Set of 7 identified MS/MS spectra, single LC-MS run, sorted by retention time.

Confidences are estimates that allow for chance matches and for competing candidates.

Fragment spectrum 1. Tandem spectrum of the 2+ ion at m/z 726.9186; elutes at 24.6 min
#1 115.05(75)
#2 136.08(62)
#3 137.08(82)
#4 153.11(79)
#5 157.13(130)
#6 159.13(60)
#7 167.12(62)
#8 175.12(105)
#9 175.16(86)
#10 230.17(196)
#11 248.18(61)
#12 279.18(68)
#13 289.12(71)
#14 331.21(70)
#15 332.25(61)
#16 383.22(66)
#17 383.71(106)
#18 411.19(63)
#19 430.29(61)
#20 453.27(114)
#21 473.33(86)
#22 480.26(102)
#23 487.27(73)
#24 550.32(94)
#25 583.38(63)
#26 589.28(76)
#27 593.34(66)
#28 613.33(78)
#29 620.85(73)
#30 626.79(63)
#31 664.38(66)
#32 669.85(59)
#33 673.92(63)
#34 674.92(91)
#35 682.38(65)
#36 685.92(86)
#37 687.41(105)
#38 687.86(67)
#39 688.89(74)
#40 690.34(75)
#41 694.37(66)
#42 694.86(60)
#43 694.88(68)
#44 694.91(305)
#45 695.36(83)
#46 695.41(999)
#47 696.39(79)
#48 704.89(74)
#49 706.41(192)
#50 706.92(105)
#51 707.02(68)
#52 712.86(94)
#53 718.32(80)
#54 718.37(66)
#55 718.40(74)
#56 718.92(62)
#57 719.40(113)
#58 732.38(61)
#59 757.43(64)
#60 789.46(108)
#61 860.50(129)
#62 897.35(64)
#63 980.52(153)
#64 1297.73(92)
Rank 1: (+229.16)-SYIATSQPK(+229.16)
ID confidence: probable
Lower-ranked matches: nothing close
Error: -11.2 ppm
Matched intensity: 15%
Source protein: ATP synthase subunit alpha, chloroplastic (atpA, A0A0S2IDE6)
Protein positions: 463-471
Marked peaks:
#1 115.05(75) "?"
#2 136.08(62) "immonium Y"
#3 137.08(82) "?"
#4 153.11(79) "?"
#5 157.13(130) "?"
#6 159.13(60) "?"
#7 167.12(62) "?"
#8 175.12(105) "?"
#9 175.16(86) "?"
#10 230.17(196) "cleaved tag"
#11 248.18(61) "?"
#12 279.18(68) "?"
#13 289.12(71) "?"
#14 331.21(70) "?"
#15 332.25(61) "?"
#16 383.22(66) "?"
#17 383.71(106) "?"
#18 411.19(63) "?"
#19 430.29(61) "?"
#20 453.27(114) "?"
#21 473.33(86) "y(2)"
#22 480.26(102) "b(2)"
#23 487.27(73) "?"
#24 550.32(94) "?"
#25 583.38(63) "?"
#26 589.28(76) "?"
#27 593.34(66) "b(3)"
#28 613.33(78) "?"
#29 620.85(73) "?"
#30 626.79(63) "?"
#31 664.38(66) "b(4)"
#32 669.85(59) "?"
#33 673.92(63) "?"
#34 674.92(91) "?"
#35 682.38(65) "?"
#36 685.92(86) "?"
#37 687.41(105) "?"
#38 687.86(67) "?"
#39 688.89(74) "?"
#40 690.34(75) "?"
#41 694.37(66) "?"
#42 694.86(60) "?"
#43 694.88(68) "?"
#44 694.91(305) "?"
#45 695.36(83) "?"
#46 695.41(999) "?"
#47 696.39(79) "?"
#48 704.89(74) "?"
#49 706.41(192) "?"
#50 706.92(105) "?"
#51 707.02(68) "?"
#52 712.86(94) "?"
#53 718.32(80) "?"
#54 718.37(66) "?"
#55 718.40(74) "?"
#56 718.92(62) "?"
#57 719.40(113) "?"
#58 732.38(61) "?"
#59 757.43(64) "?"
#60 789.46(108) "y(5)"
#61 860.50(129) "y(6)"
#62 897.35(64) "?"
#63 980.52(153) "b(7)"
#64 1297.73(92) "?"

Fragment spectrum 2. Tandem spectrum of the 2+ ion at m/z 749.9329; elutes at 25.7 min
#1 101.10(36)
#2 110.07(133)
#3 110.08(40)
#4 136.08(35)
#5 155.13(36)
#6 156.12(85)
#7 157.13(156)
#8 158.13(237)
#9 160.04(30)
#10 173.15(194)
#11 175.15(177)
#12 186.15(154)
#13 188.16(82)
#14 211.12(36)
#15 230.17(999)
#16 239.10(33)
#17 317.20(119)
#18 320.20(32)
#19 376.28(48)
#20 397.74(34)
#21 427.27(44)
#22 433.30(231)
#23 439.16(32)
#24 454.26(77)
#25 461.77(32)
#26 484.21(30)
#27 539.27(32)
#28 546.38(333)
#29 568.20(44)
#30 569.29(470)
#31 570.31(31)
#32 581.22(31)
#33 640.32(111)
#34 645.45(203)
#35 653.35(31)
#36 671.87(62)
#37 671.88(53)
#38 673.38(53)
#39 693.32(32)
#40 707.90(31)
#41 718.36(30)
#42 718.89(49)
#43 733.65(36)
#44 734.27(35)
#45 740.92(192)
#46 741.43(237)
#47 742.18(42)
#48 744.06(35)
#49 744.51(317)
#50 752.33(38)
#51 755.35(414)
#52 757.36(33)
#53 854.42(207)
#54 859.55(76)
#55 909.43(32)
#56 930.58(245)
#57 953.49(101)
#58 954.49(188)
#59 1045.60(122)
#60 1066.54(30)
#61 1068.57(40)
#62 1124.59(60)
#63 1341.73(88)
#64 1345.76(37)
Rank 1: (+229.16)-SHDADVVLGK(+229.16)
ID confidence: confident
Lower-ranked matches: nothing close
Error: -3.0 ppm
Matched intensity: 64%
Marked peaks:
#1 101.10(36) "?"
#2 110.07(133) "immonium H"
#3 110.08(40) "?"
#4 136.08(35) "?"
#5 155.13(36) "?"
#6 156.12(85) "?"
#7 157.13(156) "?"
#8 158.13(237) "?"
#9 160.04(30) "?"
#10 173.15(194) "?"
#11 175.15(177) "?"
#12 186.15(154) "?"
#13 188.16(82) "?"
#14 211.12(36) "?"
#15 230.17(999) "cleaved tag"
#16 239.10(33) "?"
#17 317.20(119) "b(1)"
#18 320.20(32) "?"
#19 376.28(48) "y(1)"
#20 397.74(34) "?"
#21 427.27(44) "?"
#22 433.30(231) "y(2)"
#23 439.16(32) "int(HDAD)"
#24 454.26(77) "b(2)"
#25 461.77(32) "?"
#26 484.21(30) "?"
#27 539.27(32) "?"
#28 546.38(333) "y(3)"
#29 568.20(44) "?"
#30 569.29(470) "b(3)"
#31 570.31(31) "?"
#32 581.22(31) "?"
#33 640.32(111) "b(4)"
#34 645.45(203) "y(4)"
#35 653.35(31) "?"
#36 671.87(62) "?"
#37 671.88(53) "?"
#38 673.38(53) "?"
#39 693.32(32) "?"
#40 707.90(31) "?"
#41 718.36(30) "?"
#42 718.89(49) "?"
#43 733.65(36) "?"
#44 734.27(35) "?"
#45 740.92(192) "p-H2O++"
#46 741.43(237) "p-NH3++"
#47 742.18(42) "?"
#48 744.06(35) "?"
#49 744.51(317) "y(5)"
#50 752.33(38) "?"
#51 755.35(414) "b(5)"
#52 757.36(33) "?"
#53 854.42(207) "b(6)"
#54 859.55(76) "y(6)"
#55 909.43(32) "?"
#56 930.58(245) "y(7)"
#57 953.49(101) "b(7)"
#58 954.49(188) "?"
#59 1045.60(122) "y(8)"
#60 1066.54(30) "?"
#61 1068.57(40) "?"
#62 1124.59(60) "?"
#63 1341.73(88) "?"
#64 1345.76(37) "?"

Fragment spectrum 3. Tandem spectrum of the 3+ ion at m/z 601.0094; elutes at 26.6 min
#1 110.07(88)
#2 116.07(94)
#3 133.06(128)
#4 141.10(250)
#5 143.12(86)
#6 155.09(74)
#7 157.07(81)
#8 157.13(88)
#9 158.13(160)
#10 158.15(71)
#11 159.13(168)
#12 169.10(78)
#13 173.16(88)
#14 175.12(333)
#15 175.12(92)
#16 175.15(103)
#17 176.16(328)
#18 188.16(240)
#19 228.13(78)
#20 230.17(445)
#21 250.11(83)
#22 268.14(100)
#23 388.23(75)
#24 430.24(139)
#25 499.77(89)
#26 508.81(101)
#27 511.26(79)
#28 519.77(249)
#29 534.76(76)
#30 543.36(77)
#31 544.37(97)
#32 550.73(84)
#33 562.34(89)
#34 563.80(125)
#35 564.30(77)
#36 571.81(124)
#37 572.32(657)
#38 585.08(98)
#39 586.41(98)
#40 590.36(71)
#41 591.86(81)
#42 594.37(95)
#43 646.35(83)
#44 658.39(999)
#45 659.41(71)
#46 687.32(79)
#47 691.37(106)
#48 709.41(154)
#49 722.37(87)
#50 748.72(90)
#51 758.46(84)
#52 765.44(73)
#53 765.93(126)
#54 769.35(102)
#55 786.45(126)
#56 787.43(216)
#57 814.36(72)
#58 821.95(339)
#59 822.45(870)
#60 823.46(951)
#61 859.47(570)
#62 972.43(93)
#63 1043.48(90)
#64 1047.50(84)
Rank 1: (+229.16)-SLLDQRPAEGEK(+229.16)
ID confidence: confident
Lower-ranked matches: nothing close
Error: -4.6 ppm
Matched intensity: 29%
Marked peaks:
#1 110.07(88) "?"
#2 116.07(94) "?"
#3 133.06(128) "?"
#4 141.10(250) "?"
#5 143.12(86) "?"
#6 155.09(74) "?"
#7 157.07(81) "?"
#8 157.13(88) "?"
#9 158.13(160) "?"
#10 158.15(71) "?"
#11 159.13(168) "?"
#12 169.10(78) "?"
#13 173.16(88) "?"
#14 175.12(333) "?"
#15 175.12(92) "?"
#16 175.15(103) "?"
#17 176.16(328) "?"
#18 188.16(240) "?"
#19 228.13(78) "?"
#20 230.17(445) "cleaved tag"
#21 250.11(83) "?"
#22 268.14(100) "?"
#23 388.23(75) "?"
#24 430.24(139) "y(6)++"
#25 499.77(89) "y(7)-NH3++"
#26 508.81(101) "?"
#27 511.26(79) "?"
#28 519.77(249) "?"
#29 534.76(76) "?"
#30 543.36(77) "?"
#31 544.37(97) "?"
#32 550.73(84) "?"
#33 562.34(89) "y(3)"
#34 563.80(125) "y(8)-NH3++"
#35 564.30(77) "?"
#36 571.81(124) "?"
#37 572.32(657) "y(8)++"
#38 585.08(98) "?"
#39 586.41(98) "?"
#40 590.36(71) "?"
#41 591.86(81) "?"
#42 594.37(95) "?"
#43 646.35(83) "?"
#44 658.39(999) "b(4)"
#45 659.41(71) "?"
#46 687.32(79) "?"
#47 691.37(106) "?"
#48 709.41(154) "?"
#49 722.37(87) "?"
#50 748.72(90) "?"
#51 758.46(84) "a(5)"
#52 765.44(73) "?"
#53 765.93(126) "?"
#54 769.35(102) "?"
#55 786.45(126) "b(5)"
#56 787.43(216) "?"
#57 814.36(72) "?"
#58 821.95(339) "?"
#59 822.45(870) "?"
#60 823.46(951) "?"
#61 859.47(570) "y(6)"
#62 972.43(93) "?"
#63 1043.48(90) "?"
#64 1047.50(84) "?"

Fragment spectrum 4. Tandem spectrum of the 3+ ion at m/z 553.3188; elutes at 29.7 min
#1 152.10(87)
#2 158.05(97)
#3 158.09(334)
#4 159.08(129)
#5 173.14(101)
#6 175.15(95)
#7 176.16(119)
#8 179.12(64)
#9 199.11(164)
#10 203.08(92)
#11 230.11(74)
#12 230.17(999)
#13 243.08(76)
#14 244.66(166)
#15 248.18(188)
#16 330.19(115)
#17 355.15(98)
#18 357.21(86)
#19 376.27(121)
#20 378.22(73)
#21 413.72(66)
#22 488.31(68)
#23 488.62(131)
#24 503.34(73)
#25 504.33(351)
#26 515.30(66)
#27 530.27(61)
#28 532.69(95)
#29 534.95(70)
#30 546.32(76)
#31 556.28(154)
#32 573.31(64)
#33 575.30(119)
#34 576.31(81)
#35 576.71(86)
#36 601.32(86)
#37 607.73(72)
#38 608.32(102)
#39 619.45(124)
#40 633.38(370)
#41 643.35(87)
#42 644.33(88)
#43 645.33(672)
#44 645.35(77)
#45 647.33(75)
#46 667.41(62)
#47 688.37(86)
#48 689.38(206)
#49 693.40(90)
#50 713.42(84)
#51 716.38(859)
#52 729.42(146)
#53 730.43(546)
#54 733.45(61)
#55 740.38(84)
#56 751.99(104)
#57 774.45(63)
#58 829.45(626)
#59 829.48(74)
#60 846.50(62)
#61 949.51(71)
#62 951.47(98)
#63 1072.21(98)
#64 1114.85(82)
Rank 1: (+229.16)-DAGTAALVPEQK(+229.16)
ID confidence: confident
Lower-ranked matches: nothing close
Error: -6.4 ppm
Matched intensity: 49%
Marked peaks:
#1 152.10(87) "?"
#2 158.05(97) "?"
#3 158.09(334) "?"
#4 159.08(129) "?"
#5 173.14(101) "?"
#6 175.15(95) "?"
#7 176.16(119) "?"
#8 179.12(64) "?"
#9 199.11(164) "?"
#10 203.08(92) "?"
#11 230.11(74) "int(AGT)"
#12 230.17(999) "cleaved tag"
#13 243.08(76) "?"
#14 244.66(166) "?"
#15 248.18(188) "?"
#16 330.19(115) "?"
#17 355.15(98) "?"
#18 357.21(86) "y(4)-NH3++"
#19 376.27(121) "y(1)"
#20 378.22(73) "?"
#21 413.72(66) "?"
#22 488.31(68) "?"
#23 488.62(131) "?"
#24 503.34(73) "?"
#25 504.33(351) "y(2)"
#26 515.30(66) "?"
#27 530.27(61) "?"
#28 532.69(95) "?"
#29 534.95(70) "?"
#30 546.32(76) "?"
#31 556.28(154) "b(4)-H2O"
#32 573.31(64) "?"
#33 575.30(119) "?"
#34 576.31(81) "?"
#35 576.71(86) "?"
#36 601.32(86) "?"
#37 607.73(72) "?"
#38 608.32(102) "?"
#39 619.45(124) "?"
#40 633.38(370) "y(3)"
#41 643.35(87) "?"
#42 644.33(88) "?"
#43 645.33(672) "b(5)"
#44 645.35(77) "?"
#45 647.33(75) "?"
#46 667.41(62) "?"
#47 688.37(86) "?"
#48 689.38(206) "?"
#49 693.40(90) "?"
#50 713.42(84) "?"
#51 716.38(859) "b(6)"
#52 729.42(146) "?"
#53 730.43(546) "y(4)"
#54 733.45(61) "?"
#55 740.38(84) "?"
#56 751.99(104) "?"
#57 774.45(63) "?"
#58 829.45(626) "b(7)"
#59 829.48(74) "y(5)"
#60 846.50(62) "?"
#61 949.51(71) "?"
#62 951.47(98) "?"
#63 1072.21(98) "?"
#64 1114.85(82) "?"

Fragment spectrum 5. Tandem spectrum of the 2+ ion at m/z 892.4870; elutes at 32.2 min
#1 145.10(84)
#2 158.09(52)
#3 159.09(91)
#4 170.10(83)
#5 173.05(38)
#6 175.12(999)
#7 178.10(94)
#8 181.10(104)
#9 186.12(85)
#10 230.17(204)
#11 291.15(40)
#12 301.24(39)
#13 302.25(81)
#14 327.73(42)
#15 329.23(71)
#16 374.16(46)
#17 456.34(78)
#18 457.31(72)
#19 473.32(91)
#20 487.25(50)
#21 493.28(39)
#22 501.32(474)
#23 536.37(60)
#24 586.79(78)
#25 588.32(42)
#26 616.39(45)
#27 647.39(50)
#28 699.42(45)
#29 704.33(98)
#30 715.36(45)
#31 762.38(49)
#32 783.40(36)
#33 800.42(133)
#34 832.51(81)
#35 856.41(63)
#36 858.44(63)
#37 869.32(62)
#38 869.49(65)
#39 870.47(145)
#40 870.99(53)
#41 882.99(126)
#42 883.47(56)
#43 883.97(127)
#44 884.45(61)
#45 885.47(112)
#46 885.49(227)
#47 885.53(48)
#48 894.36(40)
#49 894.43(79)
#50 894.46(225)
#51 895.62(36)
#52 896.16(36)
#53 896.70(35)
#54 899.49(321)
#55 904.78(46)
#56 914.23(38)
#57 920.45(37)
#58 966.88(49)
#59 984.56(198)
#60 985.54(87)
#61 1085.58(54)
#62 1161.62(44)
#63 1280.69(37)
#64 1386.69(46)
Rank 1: (+229.16)-VATPTADVPAQITDR
ID confidence: probable
Lower-ranked matches: nothing close
Error: -4.7 ppm
Matched intensity: 49%
Source protein: Uncharacterized protein (HaLaN_06878, A0A699YXV8)
Protein positions: 190-204
Marked peaks:
#1 145.10(84) "?"
#2 158.09(52) "y(1)-NH3"
#3 159.09(91) "?"
#4 170.10(83) "?"
#5 173.05(38) "?"
#6 175.12(999) "y(1)"
#7 178.10(94) "?"
#8 181.10(104) "?"
#9 186.12(85) "?"
#10 230.17(204) "cleaved tag"
#11 291.15(40) "?"
#12 301.24(39) "a(1)"
#13 302.25(81) "?"
#14 327.73(42) "?"
#15 329.23(71) "?"
#16 374.16(46) "y(3)-NH3"
#17 456.34(78) "?"
#18 457.31(72) "?"
#19 473.32(91) "a(3)"
#20 487.25(50) "y(4)-NH3"
#21 493.28(39) "?"
#22 501.32(474) "b(3)"
#23 536.37(60) "?"
#24 586.79(78) "?"
#25 588.32(42) "?"
#26 616.39(45) "?"
#27 647.39(50) "?"
#28 699.42(45) "b(5)"
#29 704.33(98) "?"
#30 715.36(45) "?"
#31 762.38(49) "?"
#32 783.40(36) "y(7)-NH3"
#33 800.42(133) "y(7)"
#34 832.51(81) "?"
#35 856.41(63) "?"
#36 858.44(63) "?"
#37 869.32(62) "?"
#38 869.49(65) "?"
#39 870.47(145) "?"
#40 870.99(53) "?"
#41 882.99(126) "?"
#42 883.47(56) "?"
#43 883.97(127) "p-NH3++"
#44 884.45(61) "?"
#45 885.47(112) "?"
#46 885.49(227) "b(7)"
#47 885.53(48) "?"
#48 894.36(40) "?"
#49 894.43(79) "?"
#50 894.46(225) "?"
#51 895.62(36) "?"
#52 896.16(36) "?"
#53 896.70(35) "?"
#54 899.49(321) "y(8)"
#55 904.78(46) "?"
#56 914.23(38) "?"
#57 920.45(37) "?"
#58 966.88(49) "?"
#59 984.56(198) "b(8)"
#60 985.54(87) "?"
#61 1085.58(54) "y(10)"
#62 1161.62(44) "?"
#63 1280.69(37) "b(11)"
#64 1386.69(46) "?"

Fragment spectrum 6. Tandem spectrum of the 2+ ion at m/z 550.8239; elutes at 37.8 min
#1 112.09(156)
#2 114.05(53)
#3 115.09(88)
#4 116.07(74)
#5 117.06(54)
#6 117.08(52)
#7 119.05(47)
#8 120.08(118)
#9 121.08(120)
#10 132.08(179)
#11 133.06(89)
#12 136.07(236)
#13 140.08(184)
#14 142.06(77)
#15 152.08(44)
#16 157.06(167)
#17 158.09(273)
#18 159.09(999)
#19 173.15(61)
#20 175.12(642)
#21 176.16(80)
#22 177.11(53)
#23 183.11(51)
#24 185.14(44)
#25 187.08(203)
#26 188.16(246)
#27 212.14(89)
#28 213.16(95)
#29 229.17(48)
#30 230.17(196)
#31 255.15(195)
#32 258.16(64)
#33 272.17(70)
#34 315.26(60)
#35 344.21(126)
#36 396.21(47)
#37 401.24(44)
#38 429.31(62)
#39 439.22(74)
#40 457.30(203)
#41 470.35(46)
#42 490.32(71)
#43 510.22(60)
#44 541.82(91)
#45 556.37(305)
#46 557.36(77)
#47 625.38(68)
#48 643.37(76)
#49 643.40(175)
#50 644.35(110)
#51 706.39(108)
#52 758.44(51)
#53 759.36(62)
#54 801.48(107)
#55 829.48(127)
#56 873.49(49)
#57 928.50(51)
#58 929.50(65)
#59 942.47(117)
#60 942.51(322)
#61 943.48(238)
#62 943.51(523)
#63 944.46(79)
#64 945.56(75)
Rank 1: (+229.16)-NLVSWPR
ID confidence: confident
Lower-ranked matches: nothing close
Error: -0.8 ppm
Matched intensity: 44%
Source protein: Peptidase_S15 domain-containing protein (HaLaN_31636, A0A6A0AI80)
Protein positions: 24-30
Marked peaks:
#1 112.09(156) "immonium R-NH3"
#2 114.05(53) "?"
#3 115.09(88) "?"
#4 116.07(74) "?"
#5 117.06(54) "?"
#6 117.08(52) "?"
#7 119.05(47) "?"
#8 120.08(118) "?"
#9 121.08(120) "?"
#10 132.08(179) "?"
#11 133.06(89) "?"
#12 136.07(236) "?"
#13 140.08(184) "?"
#14 142.06(77) "?"
#15 152.08(44) "?"
#16 157.06(167) "?"
#17 158.09(273) "y(1)-NH3"
#18 159.09(999) "immonium W"
#19 173.15(61) "?"
#20 175.12(642) "y(1)"
#21 176.16(80) "?"
#22 177.11(53) "?"
#23 183.11(51) "?"
#24 185.14(44) "?"
#25 187.08(203) "?"
#26 188.16(246) "?"
#27 212.14(89) "?"
#28 213.16(95) "?"
#29 229.17(48) "?"
#30 230.17(196) "cleaved tag"
#31 255.15(195) "y(2)-NH3"
#32 258.16(64) "?"
#33 272.17(70) "y(2)"
#34 315.26(60) "?"
#35 344.21(126) "b(1)"
#36 396.21(47) "?"
#37 401.24(44) "?"
#38 429.31(62) "a(2)"
#39 439.22(74) "?"
#40 457.30(203) "b(2)"
#41 470.35(46) "?"
#42 490.32(71) "?"
#43 510.22(60) "?"
#44 541.82(91) "p-H2O++"
#45 556.37(305) "b(3)"
#46 557.36(77) "?"
#47 625.38(68) "b(4)-H2O"
#48 643.37(76) "?"
#49 643.40(175) "b(4)"
#50 644.35(110) "y(5)"
#51 706.39(108) "?"
#52 758.44(51) "?"
#53 759.36(62) "?"
#54 801.48(107) "a(5)"
#55 829.48(127) "b(5)"
#56 873.49(49) "?"
#57 928.50(51) "?"
#58 929.50(65) "?"
#59 942.47(117) "?"
#60 942.51(322) "?"
#61 943.48(238) "?"
#62 943.51(523) "?"
#63 944.46(79) "?"
#64 945.56(75) "?"

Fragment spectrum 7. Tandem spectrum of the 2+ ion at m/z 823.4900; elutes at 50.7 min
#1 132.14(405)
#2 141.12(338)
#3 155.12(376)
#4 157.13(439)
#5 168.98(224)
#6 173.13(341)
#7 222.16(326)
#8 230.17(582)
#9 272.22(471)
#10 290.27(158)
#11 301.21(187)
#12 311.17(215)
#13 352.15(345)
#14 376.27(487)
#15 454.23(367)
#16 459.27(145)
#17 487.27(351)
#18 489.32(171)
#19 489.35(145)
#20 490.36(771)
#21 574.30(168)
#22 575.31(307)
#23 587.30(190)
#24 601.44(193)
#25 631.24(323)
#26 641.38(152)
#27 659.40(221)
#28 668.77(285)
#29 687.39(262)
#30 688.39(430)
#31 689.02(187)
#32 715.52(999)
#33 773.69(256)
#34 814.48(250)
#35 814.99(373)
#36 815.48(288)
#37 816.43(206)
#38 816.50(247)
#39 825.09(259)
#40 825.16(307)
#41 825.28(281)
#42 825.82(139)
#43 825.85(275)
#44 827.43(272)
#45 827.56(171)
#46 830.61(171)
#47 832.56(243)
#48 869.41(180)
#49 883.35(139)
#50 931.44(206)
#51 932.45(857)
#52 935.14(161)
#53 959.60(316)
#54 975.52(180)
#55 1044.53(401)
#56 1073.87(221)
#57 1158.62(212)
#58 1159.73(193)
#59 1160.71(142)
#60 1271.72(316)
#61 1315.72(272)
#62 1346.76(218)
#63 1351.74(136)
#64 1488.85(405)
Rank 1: (+229.16)-AGESLEDIILK(+229.16)
ID confidence: confident
Lower-ranked matches: nothing close
Error: -3.0 ppm
Matched intensity: 30%
Source protein: LysM domain-containing protein (HaLaN_08289, A0A699Z001)
Protein positions: 45-55
Marked peaks:
#1 132.14(405) "?"
#2 141.12(338) "?"
#3 155.12(376) "?"
#4 157.13(439) "?"
#5 168.98(224) "?"
#6 173.13(341) "?"
#7 222.16(326) "?"
#8 230.17(582) "cleaved tag"
#9 272.22(471) "?"
#10 290.27(158) "?"
#11 301.21(187) "b(1)"
#12 311.17(215) "?"
#13 352.15(345) "?"
#14 376.27(487) "y(1)"
#15 454.23(367) "?"
#16 459.27(145) "a(3)"
#17 487.27(351) "b(3)"
#18 489.32(171) "?"
#19 489.35(145) "y(2)"
#20 490.36(771) "?"
#21 574.30(168) "b(4)"
#22 575.31(307) "?"
#23 587.30(190) "?"
#24 601.44(193) "?"
#25 631.24(323) "?"
#26 641.38(152) "?"
#27 659.40(221) "?"
#28 668.77(285) "?"
#29 687.39(262) "b(5)"
#30 688.39(430) "?"
#31 689.02(187) "?"
#32 715.52(999) "y(4)"
#33 773.69(256) "?"
#34 814.48(250) "p-H2O++"
#35 814.99(373) "p-NH3++"
#36 815.48(288) "?"
#37 816.43(206) "b(6)"
#38 816.50(247) "?"
#39 825.09(259) "?"
#40 825.16(307) "?"
#41 825.28(281) "?"
#42 825.82(139) "?"
#43 825.85(275) "?"
#44 827.43(272) "?"
#45 827.56(171) "?"
#46 830.61(171) "?"
#47 832.56(243) "?"
#48 869.41(180) "?"
#49 883.35(139) "?"
#50 931.44(206) "b(7)"
#51 932.45(857) "?"
#52 935.14(161) "?"
#53 959.60(316) "y(6)"
#54 975.52(180) "?"
#55 1044.53(401) "b(8)"
#56 1073.87(221) "?"
#57 1158.62(212) "?"
#58 1159.73(193) "y(8)"
#59 1160.71(142) "?"
#60 1271.72(316) "y(9)-NH3"
#61 1315.72(272) "?"
#62 1346.76(218) "?"
#63 1351.74(136) "?"
#64 1488.85(405) "?"

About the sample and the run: Sample details: organism: Haematococcus pluvialis; material: extracellular vesicles from culture medium; treatment: high light (350 µmol/m2/s) and sodium acetate (45 mM) stress; extract: exosome protein extraction kit, tryptic peptides; method: TMT labelling, HPLC fractionation, LC-MS/MS. Peptides were generated by digestion with trypsin.